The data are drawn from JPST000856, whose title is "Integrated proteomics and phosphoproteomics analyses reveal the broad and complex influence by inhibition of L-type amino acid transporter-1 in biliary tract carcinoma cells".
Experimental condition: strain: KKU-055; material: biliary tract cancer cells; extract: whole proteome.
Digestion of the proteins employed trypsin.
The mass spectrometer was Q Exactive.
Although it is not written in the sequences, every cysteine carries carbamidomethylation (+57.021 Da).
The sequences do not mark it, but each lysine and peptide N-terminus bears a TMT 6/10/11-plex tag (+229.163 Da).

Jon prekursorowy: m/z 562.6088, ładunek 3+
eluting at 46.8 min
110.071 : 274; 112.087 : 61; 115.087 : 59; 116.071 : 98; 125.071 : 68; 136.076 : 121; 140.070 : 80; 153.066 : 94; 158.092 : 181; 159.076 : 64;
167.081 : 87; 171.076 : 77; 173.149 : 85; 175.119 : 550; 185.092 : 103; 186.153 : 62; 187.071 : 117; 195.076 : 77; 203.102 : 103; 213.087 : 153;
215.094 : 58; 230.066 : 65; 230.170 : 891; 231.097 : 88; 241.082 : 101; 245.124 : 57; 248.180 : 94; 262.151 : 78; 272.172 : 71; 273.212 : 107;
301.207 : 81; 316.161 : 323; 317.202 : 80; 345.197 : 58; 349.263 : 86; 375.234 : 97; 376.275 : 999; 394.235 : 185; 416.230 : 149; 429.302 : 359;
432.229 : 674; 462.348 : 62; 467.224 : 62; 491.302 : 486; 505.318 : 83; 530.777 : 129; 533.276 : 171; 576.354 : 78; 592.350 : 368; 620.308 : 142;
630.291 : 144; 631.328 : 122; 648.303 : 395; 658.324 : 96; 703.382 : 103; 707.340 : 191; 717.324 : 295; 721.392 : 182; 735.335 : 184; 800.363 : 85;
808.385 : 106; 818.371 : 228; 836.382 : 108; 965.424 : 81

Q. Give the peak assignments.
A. 376.275 y1; 230.170 whole tag; 432.229 b2; 491.302 y2; 648.303 b4; 592.350 y3; 717.324 b5-H2O; 818.371 b6-H2O; 707.340 a5; 735.335 b5; 721.392 y4; 533.276 a3; 213.087 int(TE-H2O); 630.291 b4-H2O; 620.308 a4; 836.382 b6; 808.385 a6; 703.382 y4-H2O; 203.102 int(TE-CO); 231.097 int(TE); 965.424 b7; 317.202 b1

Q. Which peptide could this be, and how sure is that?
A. SDESSTEETDK
Estimated confidence: 99%